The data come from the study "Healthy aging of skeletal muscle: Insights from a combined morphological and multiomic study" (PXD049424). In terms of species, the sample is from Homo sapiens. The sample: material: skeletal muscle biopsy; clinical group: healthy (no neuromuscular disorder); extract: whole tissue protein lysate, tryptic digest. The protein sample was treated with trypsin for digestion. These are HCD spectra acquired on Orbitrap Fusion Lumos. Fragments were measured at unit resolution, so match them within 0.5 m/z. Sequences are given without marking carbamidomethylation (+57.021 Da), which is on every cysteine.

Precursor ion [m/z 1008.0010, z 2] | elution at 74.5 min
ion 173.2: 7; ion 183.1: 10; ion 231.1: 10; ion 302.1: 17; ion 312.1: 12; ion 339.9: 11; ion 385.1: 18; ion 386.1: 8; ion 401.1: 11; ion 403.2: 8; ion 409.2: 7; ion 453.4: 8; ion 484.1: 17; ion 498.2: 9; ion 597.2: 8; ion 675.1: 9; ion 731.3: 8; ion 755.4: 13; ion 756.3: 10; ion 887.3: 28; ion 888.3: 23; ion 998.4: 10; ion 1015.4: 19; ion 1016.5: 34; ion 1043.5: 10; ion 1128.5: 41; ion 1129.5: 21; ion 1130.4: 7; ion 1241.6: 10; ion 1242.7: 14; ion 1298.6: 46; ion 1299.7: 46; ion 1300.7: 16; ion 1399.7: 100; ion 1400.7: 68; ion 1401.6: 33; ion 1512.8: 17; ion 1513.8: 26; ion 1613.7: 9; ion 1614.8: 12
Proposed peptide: VTEATITGLIQ[Deamidated]GEEYSFR 75%; else VTEATITGLIQGEEYSFR isolated at M+1 10%; else none of these 15%
The extra dalton could be deamidation or an isotope peak.
Protein: Titin (TTN, Q8WZ42)
Location: 23030-23047
Precursor neutral mass: 2013.987 Da
Ions assigned for the leading candidate: 173.2 [a2]; 183.1 [b2-H2O]; 302.1 [a3]; 312.1 [b3-H2O]; 401.1 [b4]; 409.2 [y3]; 484.1 [b5-H2O]; 597.2 [b6-H2O]; 755.4 [b8-H2O]; 887.3 [y7]; 998.4 [y8-H2O]; 1016.5 [y8]; 1128.5 [b11]; 1242.7 [y10]; 1400.7 [y12]; 1401.6 [y12 isotope]; 1513.8 [y13]; 1614.8 [y14]